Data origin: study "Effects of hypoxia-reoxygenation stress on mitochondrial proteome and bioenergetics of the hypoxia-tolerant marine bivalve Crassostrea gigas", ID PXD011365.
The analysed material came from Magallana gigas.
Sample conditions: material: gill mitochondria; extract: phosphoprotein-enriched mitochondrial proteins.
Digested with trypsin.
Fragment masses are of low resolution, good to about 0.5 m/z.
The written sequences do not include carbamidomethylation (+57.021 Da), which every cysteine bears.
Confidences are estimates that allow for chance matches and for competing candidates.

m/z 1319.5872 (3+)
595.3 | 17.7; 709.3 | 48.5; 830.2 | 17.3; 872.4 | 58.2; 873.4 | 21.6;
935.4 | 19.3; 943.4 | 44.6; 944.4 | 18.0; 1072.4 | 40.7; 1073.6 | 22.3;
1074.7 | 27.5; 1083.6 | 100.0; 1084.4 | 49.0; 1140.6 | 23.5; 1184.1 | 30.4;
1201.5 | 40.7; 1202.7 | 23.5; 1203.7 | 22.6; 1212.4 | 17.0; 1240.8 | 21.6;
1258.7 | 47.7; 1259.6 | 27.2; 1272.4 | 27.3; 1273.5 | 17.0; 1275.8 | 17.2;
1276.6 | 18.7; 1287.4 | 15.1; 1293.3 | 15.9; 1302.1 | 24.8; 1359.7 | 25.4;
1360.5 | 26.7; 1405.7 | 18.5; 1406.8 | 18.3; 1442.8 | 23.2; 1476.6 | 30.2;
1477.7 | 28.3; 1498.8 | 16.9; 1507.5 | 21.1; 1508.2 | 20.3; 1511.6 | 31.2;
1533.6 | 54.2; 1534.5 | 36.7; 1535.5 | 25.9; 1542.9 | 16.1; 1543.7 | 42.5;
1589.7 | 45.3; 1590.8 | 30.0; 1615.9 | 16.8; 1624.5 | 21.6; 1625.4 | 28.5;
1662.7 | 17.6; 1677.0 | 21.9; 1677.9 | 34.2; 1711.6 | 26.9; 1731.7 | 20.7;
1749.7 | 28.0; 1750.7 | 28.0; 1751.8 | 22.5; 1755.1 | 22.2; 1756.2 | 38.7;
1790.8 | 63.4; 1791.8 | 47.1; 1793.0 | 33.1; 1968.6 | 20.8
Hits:
#1 DMAAFNER[Deamidated]PIIFALSNPTSMSECSAEEAYNFSEAR	0.45
#2 DMAAFNERPIIFALSNPTSMSECSAEEAYN[Deamidated]FSEAR	0.20
#3 DMAAFNERPIIFALSN[Deamidated]PTSMSECSAEEAYNFSEAR	0.05
#4 none of these	0.30
Neutral mass: 3955.740 Da
What each peak is, taking the likeliest candidate: y13 1533.6 | y14 1662.7 | y15 1749.7 | y19++ 1083.6 | y20++ 1140.6 | y21++ 1184.1 | y22++ 1240.8 | y27++ 1511.6 | y28++ 1589.7 | y30++ 1711.6 | b15 1677.9 | b22++ 1212.4 | y15-H2O 1731.7 | y13 isotope 1534.5 | y15 isotope 1750.7